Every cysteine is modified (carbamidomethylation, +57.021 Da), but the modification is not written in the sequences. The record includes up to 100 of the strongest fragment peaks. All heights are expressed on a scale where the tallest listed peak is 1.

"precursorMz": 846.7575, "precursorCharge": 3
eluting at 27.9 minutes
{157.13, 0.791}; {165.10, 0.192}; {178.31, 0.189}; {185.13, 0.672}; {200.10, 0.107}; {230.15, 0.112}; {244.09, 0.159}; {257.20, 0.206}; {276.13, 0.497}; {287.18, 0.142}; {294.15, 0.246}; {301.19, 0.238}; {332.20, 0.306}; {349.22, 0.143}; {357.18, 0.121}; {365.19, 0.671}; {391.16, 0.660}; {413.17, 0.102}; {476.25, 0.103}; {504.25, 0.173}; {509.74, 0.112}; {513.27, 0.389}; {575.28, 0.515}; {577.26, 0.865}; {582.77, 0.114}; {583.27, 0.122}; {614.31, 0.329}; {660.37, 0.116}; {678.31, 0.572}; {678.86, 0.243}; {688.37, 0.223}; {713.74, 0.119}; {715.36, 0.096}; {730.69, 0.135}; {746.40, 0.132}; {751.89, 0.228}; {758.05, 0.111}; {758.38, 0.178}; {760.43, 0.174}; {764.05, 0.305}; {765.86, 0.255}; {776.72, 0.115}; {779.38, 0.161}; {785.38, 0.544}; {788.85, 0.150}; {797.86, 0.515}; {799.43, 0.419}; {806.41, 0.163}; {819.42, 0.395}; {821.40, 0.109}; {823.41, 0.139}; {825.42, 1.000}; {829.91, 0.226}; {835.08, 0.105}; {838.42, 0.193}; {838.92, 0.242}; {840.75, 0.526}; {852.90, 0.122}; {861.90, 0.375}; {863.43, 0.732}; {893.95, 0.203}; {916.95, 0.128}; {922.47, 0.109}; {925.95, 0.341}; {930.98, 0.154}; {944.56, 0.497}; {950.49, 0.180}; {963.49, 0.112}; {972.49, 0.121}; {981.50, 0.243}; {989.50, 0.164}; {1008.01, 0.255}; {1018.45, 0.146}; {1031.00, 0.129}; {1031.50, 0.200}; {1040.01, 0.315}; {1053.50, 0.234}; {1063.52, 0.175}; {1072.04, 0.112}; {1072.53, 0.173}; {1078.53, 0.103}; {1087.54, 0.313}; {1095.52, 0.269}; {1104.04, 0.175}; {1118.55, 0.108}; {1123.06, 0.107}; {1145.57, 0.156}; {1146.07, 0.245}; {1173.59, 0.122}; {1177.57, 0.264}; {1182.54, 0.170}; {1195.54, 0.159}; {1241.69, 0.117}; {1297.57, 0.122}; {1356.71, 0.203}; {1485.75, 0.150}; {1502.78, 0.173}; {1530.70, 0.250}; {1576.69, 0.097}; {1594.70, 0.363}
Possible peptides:
#1 ALFQDIKKPAEDEW(+3.99)GKTPDAM(+15.99)K, 0.90
Modified residues: oxidation to kynurenine on W14 and oxidation on M21
Theoretical neutral mass: 2537.2472 Da
Precursor error: +1.4 ppm
Neutral mass: 2537.251 Da
Residues whose order the peaks leave open: A1-L2, P9-E11, P18-D19, M21-K22
Labelled peaks:
a2	157.13
b2	185.13
y2-CH4SO	230.15
int. QD	244.09
int. KK	257.20
int. FQ	276.13
y2	294.15
y3-CH4SO	301.19
b3	332.20
int. QDI	357.18
y3	365.19
int. FQD	391.16
int. PAED	413.17
int. LFQD	504.25
y5-CH4SO	513.27
b5	575.28
y5	577.26
y10-H2O++	582.77
y10-H2O++ isotope	583.27
y6-CH4SO	614.31
a6	660.37
y6	678.31
b12++	678.86
b6	688.37
y14-CH4SO++	765.86
y20+++	785.38
y14-H2O++	788.85
y14++	797.86
b7-NH3	799.43
y7	806.41
precursor-CH4SO+++	825.42
b14-NH3++	829.91
b14++	838.42
b14++ isotope	838.92
precursor-H2O+++	840.75
y15-H2O++	852.90
y15++	861.90
y8	863.43
y16-CH4SO++	893.95
y16-H2O++	916.95
b16-NH3++	922.47
y16++	925.95
b16++	930.98
b8	944.56
b17-H2O++	972.49
b17++	981.50
y9-CH4SO	989.50
y18-CH4SO++	1008.01
y18-H2O++	1031.00
y18-NH3++	1031.50
y18++	1040.01
y9	1053.50
y19-CH4SO++	1072.04
y19-CH4SO++ isotope	1072.53
b19-H2O++	1078.53
b19++	1087.54
y19-NH3++	1095.52
y19++	1104.04
y10-CH4SO	1118.55
b20++	1123.06
y20-CH4SO++	1145.57
y20-CH4SO++ isotope	1146.07
y20++	1177.57
y10	1182.54
b11	1241.69
y11	1297.57
b12	1356.71
b13	1485.75
y14-CH4SO	1530.70
y14-H2O	1576.69
y14	1594.70

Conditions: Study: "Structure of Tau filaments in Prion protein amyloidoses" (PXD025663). The origin of the sample is Homo sapiens. Conditions of this sample: material: frontal cortex; clinical group: Alzheimer disease; extract: sarkosyl-insoluble Tau fraction. For digestion, trypsin was used. MS/MS on Orbitrap Fusion Lumos, fragmentation by HCD.